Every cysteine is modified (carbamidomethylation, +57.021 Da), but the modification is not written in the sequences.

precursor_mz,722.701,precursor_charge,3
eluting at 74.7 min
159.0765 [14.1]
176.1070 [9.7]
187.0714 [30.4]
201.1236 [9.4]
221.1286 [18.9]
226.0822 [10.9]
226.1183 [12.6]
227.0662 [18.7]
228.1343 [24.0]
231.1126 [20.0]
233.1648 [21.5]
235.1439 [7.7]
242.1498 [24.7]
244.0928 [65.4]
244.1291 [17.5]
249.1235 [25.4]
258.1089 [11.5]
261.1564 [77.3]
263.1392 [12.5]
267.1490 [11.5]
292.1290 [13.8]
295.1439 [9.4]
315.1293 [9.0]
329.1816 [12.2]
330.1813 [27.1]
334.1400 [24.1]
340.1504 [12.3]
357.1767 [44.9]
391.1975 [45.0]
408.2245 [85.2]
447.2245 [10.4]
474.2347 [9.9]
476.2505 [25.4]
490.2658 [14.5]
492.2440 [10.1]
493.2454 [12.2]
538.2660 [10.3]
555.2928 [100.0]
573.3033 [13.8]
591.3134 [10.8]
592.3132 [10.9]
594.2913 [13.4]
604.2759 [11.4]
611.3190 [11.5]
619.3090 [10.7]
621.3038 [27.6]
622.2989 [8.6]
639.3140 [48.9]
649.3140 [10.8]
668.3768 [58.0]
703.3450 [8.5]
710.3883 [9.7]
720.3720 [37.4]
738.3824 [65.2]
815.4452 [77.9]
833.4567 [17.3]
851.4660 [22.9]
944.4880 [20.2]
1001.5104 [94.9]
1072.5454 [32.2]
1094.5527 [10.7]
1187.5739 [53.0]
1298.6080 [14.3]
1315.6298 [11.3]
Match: FTVQYVIQDAGEFLFFNK [firm]
Calculated mass: 2165.0833 Da | Share of listed intensity explained: 89% | Cleavages seen: 14 of 17 | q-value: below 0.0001 | Residues whose order the peaks leave open: F1-T2, V3-Q4, N17-K18
Peak assignments: y(4) at 555.2928; y(8) at 1001.5104; y(3) at 408.2245; y(6) at 815.4452; y(2) at 261.1564; QD internal at 244.0928; b(6) at 738.3824; y(5) at 668.3768; y(10) at 1187.5739; b(5) at 639.3140; y(3)-NH3 at 391.1975; IQD internal at 357.1767; b(6)-H2O at 720.3720; y(9) at 1072.5454; DA internal at 187.0714; b(5)-H2O at 621.3038; b(3)-H2O at 330.1813; b(2) at 249.1235; b(4) at 476.2505; IQ internal at 242.1498; GEF internal at 334.1400; VQ internal at 228.1343; b(7) at 851.4660; y(7) at 944.4880; b(2)-H2O at 231.1126; a(2) at 221.1286; y(2)-NH3 at 244.1291; b(7)-H2O at 833.4567; VQYV internal at 490.2658; y(11)-NH3 at 1298.6080; DA-CO internal at 159.0765; QY internal at 292.1290; y(10)++ at 594.2913; YV internal at 263.1392; TVQ internal at 329.1816; a(5) at 611.3190; AGE internal at 258.1089; FF-CO internal at 267.1490; y(11) at 1315.6298; y(11)-H2O++ at 649.3140; b(9) at 1094.5527; GEFL internal at 447.2245; y(4)-NH3 at 538.2660; TVQY internal at 492.2440; a(6) at 710.3883; FF internal at 295.1439; TV internal at 201.1236; QDA internal at 315.1293; YV-CO internal at 235.1439

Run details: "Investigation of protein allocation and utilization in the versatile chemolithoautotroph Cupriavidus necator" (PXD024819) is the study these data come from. Sample from Cupriavidus necator H16. Experimental condition: strain: H16 (DSM 428); genome: GCA_000009285.2; material: whole cells; setting: chemostat steady state; medium: minimal medium, ammonium limitation (fructose carbon source); dilution rate: 0.25 per hour. The peptides result from digestion with trypsin. Precursors were fragmented using HCD; instrument: Q Exactive HF.